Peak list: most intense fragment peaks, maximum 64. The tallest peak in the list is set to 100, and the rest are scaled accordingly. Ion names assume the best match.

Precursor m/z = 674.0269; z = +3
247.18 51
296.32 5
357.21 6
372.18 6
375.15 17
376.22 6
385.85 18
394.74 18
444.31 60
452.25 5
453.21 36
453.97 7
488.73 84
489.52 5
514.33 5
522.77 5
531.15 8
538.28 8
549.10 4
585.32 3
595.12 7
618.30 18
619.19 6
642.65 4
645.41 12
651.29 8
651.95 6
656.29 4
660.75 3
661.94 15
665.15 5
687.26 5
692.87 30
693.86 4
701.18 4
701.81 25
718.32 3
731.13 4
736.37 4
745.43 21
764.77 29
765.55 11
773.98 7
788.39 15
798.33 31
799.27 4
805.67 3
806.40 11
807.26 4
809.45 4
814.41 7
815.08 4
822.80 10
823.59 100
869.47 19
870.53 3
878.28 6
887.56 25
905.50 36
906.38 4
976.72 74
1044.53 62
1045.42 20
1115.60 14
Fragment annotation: y2 +PM (247.18), y3 +Q (375.15), y6 +SGV (618.30), y10 (1044.53), y11 +A (1115.60), b6 (806.40), b7 +V (905.50), b8 +A (976.72), b11²⁺ +PDT (645.41), b12²⁺ +L (701.81), b13²⁺ +S (745.43), b14²⁺ +G (773.98), b15²⁺ +V (823.59), y3-H2O (357.21), b6-H2O (788.39), b12-H2O²⁺ (692.87), b7-H2O or b16²⁺ (887.56), y3 M+1 (376.22), y6 M+1 (619.19), b6 M+1 (807.26), b7 M+1 (906.38), y10 M+1 (1045.42)
Likeliest peptide: [TMT6plex]-GLFGTTVAPDTLSGVQPM 0.90
PTMs: a TMT 6/10/11-plex tag on the N-terminus
Molecular formula: C87[13C]4H147N20[15N]O28S
Calculated mass: 2019.0550 Da
Share of listed intensity explained: 54%
Bond coverage: 9 of 17
Source protein: Microtubule-associated protein (PAPYR_3485, A0ABQ8USV7)
Location: 360-377
Species: Paratrimastix pyriformis
Cleavage: one end was not made by the enzyme
Stretches of unproven order: G1-T6, P9-T11, P17-M18

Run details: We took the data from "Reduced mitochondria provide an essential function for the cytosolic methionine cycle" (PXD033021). Sampled organism(s): Paratrimastix pyriformis. Sample conditions: material: cells; tmt channels: differential centrifugation subcellular fractions (LOPIT). The protein sample was treated with trypsin for digestion. The peptide ions were fragmented by CID; the mass spectrometer was Orbitrap Fusion. Fragments were measured at unit resolution, so match them within 0.5 m/z.